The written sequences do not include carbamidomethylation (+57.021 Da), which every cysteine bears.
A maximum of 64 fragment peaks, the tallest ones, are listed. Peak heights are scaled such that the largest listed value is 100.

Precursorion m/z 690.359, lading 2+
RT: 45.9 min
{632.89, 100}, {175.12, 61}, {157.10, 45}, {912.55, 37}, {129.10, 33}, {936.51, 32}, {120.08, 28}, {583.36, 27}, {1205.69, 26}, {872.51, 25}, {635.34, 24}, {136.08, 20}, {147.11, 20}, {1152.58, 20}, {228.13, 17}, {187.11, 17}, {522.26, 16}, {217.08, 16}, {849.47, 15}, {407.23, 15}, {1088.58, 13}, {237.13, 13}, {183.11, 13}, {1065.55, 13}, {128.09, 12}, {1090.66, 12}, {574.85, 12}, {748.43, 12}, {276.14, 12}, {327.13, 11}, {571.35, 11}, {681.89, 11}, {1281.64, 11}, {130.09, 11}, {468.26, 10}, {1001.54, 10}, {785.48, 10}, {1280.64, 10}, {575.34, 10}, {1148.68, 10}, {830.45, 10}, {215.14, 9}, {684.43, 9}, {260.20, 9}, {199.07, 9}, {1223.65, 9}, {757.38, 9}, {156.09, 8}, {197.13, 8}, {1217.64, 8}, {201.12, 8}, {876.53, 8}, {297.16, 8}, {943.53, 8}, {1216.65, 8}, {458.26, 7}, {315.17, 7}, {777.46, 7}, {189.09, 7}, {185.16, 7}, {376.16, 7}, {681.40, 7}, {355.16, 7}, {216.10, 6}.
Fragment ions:
m/z 147.11: y1 +K
m/z 260.20: y2 +L
m/z 407.23: y3 +M(ox)
m/z 522.26: y4 +N(deam)
m/z 635.34: y5 +L
m/z 748.43: y6 +L
m/z 849.47: y7 +T
m/z 936.51: y8 +S
m/z 1065.55: y9 +E
m/z 1152.58: y10 +S
m/z 1280.64: y12 +GA
m/z 157.10: b2 +VG
m/z 228.13: b3 +A
m/z 315.17: b4 +S
m/z 130.09: y1-NH3
m/z 458.26: y4-CH4SO
m/z 571.35: y5-CH4SO
m/z 684.43: y6-CH4SO
m/z 785.48: y7-CH4SO
m/z 872.51: y8-CH4SO
m/z 1088.58: y10-CH4SO
m/z 1216.65: y12-CH4SO
m/z 297.16: b4-H2O
m/z 129.10: a2
m/z 216.10: int(GAS)
m/z 376.16: int(LN(deam)M(ox))
m/z 1217.64: y12-CH4SO 13C
m/z 1281.64: y12 13C
Possible identities:
1) VGASESTLLN(deam)M(ox)LK [99%]
Modifications: deamidation on N10 and oxidation on M11
Monoisotopic mass: 1378.7014 Da
Explained intensity: 42%
Backbone bonds with an ion: 12 of 12
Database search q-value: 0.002
Order not fixed by the main ion series: none

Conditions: enzyme=trypsin. Which instrument? Orbitrap Fusion Lumos.